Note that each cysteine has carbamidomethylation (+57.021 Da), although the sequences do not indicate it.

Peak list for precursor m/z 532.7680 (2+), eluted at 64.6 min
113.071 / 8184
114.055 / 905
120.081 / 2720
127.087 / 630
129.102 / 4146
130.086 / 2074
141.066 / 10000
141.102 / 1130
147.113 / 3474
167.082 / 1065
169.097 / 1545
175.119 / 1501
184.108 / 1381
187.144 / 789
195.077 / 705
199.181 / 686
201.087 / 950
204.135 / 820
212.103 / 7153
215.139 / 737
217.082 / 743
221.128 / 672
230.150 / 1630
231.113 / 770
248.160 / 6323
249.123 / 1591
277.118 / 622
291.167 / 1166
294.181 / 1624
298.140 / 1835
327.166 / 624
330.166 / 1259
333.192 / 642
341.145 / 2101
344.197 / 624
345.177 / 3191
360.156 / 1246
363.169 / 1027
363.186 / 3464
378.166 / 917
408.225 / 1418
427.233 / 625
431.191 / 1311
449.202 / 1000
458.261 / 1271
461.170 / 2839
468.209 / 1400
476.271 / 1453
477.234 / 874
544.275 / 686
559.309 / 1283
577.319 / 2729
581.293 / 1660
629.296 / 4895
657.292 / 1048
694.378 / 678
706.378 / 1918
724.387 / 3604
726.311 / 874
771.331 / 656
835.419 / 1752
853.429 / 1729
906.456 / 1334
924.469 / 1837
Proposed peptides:
#1 [Carbamyl]-PAEFTIDTK: near certain, 99%
Modifications: carbamylation on the N-terminus
Molecular formula: C47H73N11O17
Error: +2.7 ppm
Taxon: Homo sapiens
Precursor neutral mass: 1063.521 Da
Residues the ladder does not order: none
Fragment assignments:
mz,ion
147.113,y1
248.160,y2
363.186,y3
476.271,y4
577.319,y5
724.387,y6
853.429,y7
924.469,y8
141.066,b1
212.103,b2
341.145,b3
129.102,y1-H2O
130.086,y1-NH3
230.150,y2-H2O
345.177,y3-H2O
458.261,y4-H2O
559.309,y5-H2O
706.378,y6-H2O
835.419,y7-H2O
906.456,y8-H2O
113.071,a1
184.108,a2
187.144,TI-CO internal
201.087,AE internal
215.139,TI internal
217.082,DT internal
221.128,FT-CO internal
231.113,FT-H2O internal
249.123,FT internal
277.118,EF internal
330.166,TID internal
360.156,EFT-H2O internal
378.166,EFT internal
449.202,AEFT internal
477.234,FTID internal
120.081,F immonium

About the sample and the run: The specimen is from Homo sapiens. Experimental condition: clinical group: histologically normal; time: fetal; material: placenta; extract: basic reversed-phase peptide fractionation; method: basic reversed-phase fractionation, LTQ Orbitrap Elite; fraction: 18. Digested with trypsin. These are HCD spectra.